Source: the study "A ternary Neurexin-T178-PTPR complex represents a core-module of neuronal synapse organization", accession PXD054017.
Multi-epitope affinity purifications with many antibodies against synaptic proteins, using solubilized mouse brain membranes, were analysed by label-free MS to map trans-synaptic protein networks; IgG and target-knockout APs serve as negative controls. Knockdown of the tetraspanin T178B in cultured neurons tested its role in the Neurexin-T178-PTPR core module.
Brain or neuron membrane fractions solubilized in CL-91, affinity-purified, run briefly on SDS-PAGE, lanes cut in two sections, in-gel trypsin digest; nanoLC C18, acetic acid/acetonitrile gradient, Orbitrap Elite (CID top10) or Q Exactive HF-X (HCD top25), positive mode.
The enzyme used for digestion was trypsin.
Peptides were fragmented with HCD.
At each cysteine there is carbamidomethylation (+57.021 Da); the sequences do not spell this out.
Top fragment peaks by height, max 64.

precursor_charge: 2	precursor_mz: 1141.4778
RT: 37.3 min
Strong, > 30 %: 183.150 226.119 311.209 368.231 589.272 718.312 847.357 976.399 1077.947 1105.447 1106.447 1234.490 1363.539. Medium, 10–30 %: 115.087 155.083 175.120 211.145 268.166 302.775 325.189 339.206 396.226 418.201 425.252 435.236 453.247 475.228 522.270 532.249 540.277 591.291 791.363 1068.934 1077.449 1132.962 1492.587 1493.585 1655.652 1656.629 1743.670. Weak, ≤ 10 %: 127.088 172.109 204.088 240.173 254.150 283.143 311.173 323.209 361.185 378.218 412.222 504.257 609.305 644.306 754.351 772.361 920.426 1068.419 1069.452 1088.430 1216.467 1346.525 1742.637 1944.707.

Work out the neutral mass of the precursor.
It is 2280.941 Da, since (m/z − 1.00728) × 2 gives that value.

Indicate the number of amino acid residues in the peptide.
A total of 23 residues.

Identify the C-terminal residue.
Arginine, symbol R.

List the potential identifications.
AGPLGGSSYEEEEEEEGGGGGER
Est. probability: 99%
Also possible: none in contention

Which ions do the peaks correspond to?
[(175.12, "y1"), (361.19, "y3"), (418.20, "y4"), (475.23, "y5"), (532.25, "y6"), (589.27, "y7"), (718.31, "y8"), (847.36, "y9"), (976.40, "y10"), (1105.45, "y11"), (1234.49, "y12"), (1363.54, "y13"), (1492.59, "y14"), (1655.65, "y15"), (1077.45, "y21^2"), (226.12, "b3"), (339.21, "b4"), (396.23, "b5"), (453.25, "b6"), (540.28, "b7"), (1088.43, "y11-17"), (1216.47, "y12-18"), (1068.93, "y21-17^2"), (378.22, "b5-18"), (435.24, "b6-18"), (522.27, "b7-18"), (609.31, "b8-18"), (772.36, "b9-18"), (311.21, "a4"), (368.23, "a5"), (425.25, "a6"), (1132.96, "precursor-17^2"), (127.09, "int GP-28"), (155.08, "int GP"), (183.15, "int PL-28"), (211.15, "int PL"), (268.17, "int GPL"), (325.19, "int GPLG"), (412.22, "int PLGGS"), (1106.45, "y11 M+1"), (1493.59, "y14 M+1")]

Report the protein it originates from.
Nectin-1 (Nectin1, Q9JKF6, Mus musculus), residues 427 to 449; number of other genes with the same peptide: 3.

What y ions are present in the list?
y1, y3, y4, y5, y6, y7, y8, y9, y10, y11, y12, y13, y14, y15 and y21.

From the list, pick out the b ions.
b3, b4, b5, b6 and b7.

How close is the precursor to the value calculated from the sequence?
The theoretical value, m/z 1141.4700, yields a relative error of +6.8 ppm.